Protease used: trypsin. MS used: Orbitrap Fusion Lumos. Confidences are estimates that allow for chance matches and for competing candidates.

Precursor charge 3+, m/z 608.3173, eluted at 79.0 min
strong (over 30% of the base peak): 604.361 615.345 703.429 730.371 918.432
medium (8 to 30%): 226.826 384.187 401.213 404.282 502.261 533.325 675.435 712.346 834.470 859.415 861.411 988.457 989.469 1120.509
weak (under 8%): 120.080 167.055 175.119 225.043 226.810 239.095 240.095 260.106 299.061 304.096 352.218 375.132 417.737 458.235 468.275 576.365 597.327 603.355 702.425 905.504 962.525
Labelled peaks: {"175.119": "y1", "260.106": "int MAG", "304.096": "int GMD", "375.132": "int AGMD", "384.187": "y3-NH3", "401.213": "y3", "404.282": "b1", "502.261": "y4", "533.325": "b2", "576.365": "a3", "604.361": "b3", "615.345": "y5", "675.435": "a4", "703.429": "b4", "730.371": "y6", "834.470": "b5", "861.411": "y7", "905.504": "b6", "918.432": "y8", "962.525": "b7", "989.469": "y9", "1120.509": "y10"}
Leading candidate: [TMTpro]-VEAVMAGMDITPER - 0.99
PTMs: a TMTpro tag on the N-terminus
Molecular formula: C71[13C]7H132N18[15N]2O25S2
Calculated monoisotopic mass: 1821.9289 Da
Share of listed intensity explained: 79%
Backbone bonds with an ion: 12 of 13
Stretches of unproven order: P12-E13